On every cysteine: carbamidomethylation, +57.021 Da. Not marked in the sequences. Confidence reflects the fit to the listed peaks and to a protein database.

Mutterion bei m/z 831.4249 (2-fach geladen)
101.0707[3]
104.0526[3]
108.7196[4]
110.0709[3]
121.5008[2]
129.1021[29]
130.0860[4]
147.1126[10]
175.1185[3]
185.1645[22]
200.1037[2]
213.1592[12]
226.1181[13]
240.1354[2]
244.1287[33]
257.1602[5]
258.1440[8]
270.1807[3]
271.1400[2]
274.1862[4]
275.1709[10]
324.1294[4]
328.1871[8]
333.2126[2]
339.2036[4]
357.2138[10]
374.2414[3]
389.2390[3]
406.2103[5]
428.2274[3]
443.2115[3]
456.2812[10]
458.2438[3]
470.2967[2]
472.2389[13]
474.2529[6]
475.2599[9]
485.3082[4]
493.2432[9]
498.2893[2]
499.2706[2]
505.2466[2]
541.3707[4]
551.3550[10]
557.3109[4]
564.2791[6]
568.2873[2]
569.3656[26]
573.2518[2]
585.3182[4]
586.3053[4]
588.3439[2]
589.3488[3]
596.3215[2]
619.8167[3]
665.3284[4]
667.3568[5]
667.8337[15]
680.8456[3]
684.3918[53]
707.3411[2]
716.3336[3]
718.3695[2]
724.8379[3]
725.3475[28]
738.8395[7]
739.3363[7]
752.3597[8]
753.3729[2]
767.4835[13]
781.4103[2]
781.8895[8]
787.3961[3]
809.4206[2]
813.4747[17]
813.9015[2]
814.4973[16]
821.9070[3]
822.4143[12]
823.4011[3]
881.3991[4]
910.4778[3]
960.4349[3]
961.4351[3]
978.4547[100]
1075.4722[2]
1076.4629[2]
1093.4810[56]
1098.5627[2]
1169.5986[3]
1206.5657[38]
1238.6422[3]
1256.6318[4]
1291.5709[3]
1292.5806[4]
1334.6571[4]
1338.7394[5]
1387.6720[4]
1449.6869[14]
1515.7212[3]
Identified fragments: 147.1126 (y1), 275.1709 (y2), 406.2103 (y3), 493.2432 (y4), 564.2791 (y5), 665.3284 (y6), 752.3597 (y7), 881.3991 (y8), 978.4547 (y9), 1093.4810 (y10), 1206.5657 (y11), 1334.6571 (y12), 667.8337 (y12^2), 1449.6869 (y13), 725.3475 (y13^2), 781.8895 (y14^2), 213.1592 (b2), 328.1871 (b3), 456.2812 (b4), 569.3656 (b5), 684.3918 (b6), 1098.5627 (b10), 1169.5986 (b11), 1256.6318 (b12), 1387.6720 (b13), 1515.7212 (b14), 129.1021 (y1-H2O), 130.0860 (y1-NH3), 257.1602 (y2-H2O), 258.1440 (y2-NH3), 961.4351 (y9-NH3), 1075.4722 (y10-H2O), 1076.4629 (y10-NH3), 551.3550 (b5-H2O), 619.8167 (b12-H2O^2), 185.1645 (a2), 541.3707 (a5), 822.4143 (precursor-H2O^2), 244.1287 (int(DK)), 357.2138 (int(IDK)), 470.2967 (int(IDKL)), 472.2389 (int(DKLD)), 573.2518 (int(PESTAS)), 101.0707 (Q immonium), 104.0526 (M immonium)
Proposed peptide: VIDKLDPESTASMQK [0.99]
Formula: C70H120N18O26S; Precursor error: +0.6 ppm; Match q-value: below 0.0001; Order not shown by the fragments: none

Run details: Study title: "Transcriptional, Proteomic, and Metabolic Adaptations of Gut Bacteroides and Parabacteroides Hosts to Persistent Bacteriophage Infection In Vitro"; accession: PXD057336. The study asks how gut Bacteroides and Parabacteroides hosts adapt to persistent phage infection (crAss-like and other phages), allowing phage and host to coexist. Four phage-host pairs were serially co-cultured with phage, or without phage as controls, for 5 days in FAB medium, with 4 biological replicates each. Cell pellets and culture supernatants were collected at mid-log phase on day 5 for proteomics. The protease used was trypsin. Instrument: Orbitrap Exploris 480, HCD.